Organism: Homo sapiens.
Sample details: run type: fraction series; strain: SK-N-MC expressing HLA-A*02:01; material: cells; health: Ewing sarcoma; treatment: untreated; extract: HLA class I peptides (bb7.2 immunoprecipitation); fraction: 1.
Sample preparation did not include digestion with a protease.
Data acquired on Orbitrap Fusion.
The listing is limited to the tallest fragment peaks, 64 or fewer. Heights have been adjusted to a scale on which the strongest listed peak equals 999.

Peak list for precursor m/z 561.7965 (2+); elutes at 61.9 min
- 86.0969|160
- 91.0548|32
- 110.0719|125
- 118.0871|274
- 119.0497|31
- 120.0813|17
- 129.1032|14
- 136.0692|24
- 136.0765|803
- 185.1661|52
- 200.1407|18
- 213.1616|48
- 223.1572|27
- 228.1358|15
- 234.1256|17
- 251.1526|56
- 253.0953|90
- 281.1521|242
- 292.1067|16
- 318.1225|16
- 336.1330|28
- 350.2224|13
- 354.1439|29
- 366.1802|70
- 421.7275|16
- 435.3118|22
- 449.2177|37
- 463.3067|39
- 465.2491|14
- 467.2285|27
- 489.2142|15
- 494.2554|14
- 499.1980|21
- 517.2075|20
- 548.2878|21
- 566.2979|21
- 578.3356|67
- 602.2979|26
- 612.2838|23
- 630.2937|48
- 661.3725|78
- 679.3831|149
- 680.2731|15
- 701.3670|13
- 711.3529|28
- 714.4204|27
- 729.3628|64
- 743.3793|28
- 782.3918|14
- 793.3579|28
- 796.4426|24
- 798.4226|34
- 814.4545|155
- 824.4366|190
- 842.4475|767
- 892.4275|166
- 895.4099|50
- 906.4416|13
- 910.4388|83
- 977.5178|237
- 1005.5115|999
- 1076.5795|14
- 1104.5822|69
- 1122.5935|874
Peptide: IVLHDTYYV (0.98)
Calculated monoisotopic mass: 1121.5757 Da; Intensity explained: 88%; Bond coverage: 6 of 8; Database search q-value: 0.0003; Measured neutral mass: 1121.578 Da; Order taken from the database: I1-V2, L3-H4
Ions assigned:
ion	m/z
immonium L/I	86.0969
immonium H	110.0719
y1	118.0871
immonium Y	136.0765
a2	185.1661
b2	213.1616
internal LH-CO	223.1572
internal LH	251.1526
internal HD	253.0953
y2	281.1521
internal HDT-H2O	336.1330
internal VLH	350.2224
internal HDT	354.1439
internal LHD	366.1802
b7++	421.7275
a4	435.3118
b4	463.3067
internal VLHD	465.2491
internal LHDT	467.2285
b8-H2O++	494.2554
internal HDTY	517.2075
b5	578.3356
b6-H2O	661.3725
b6	679.3831
a7	814.4545
b7-H2O	824.4366
b7	842.4475
y7-H2O	892.4275
y7	910.4388
a8	977.5178
b8	1005.5115
precursor	1122.5935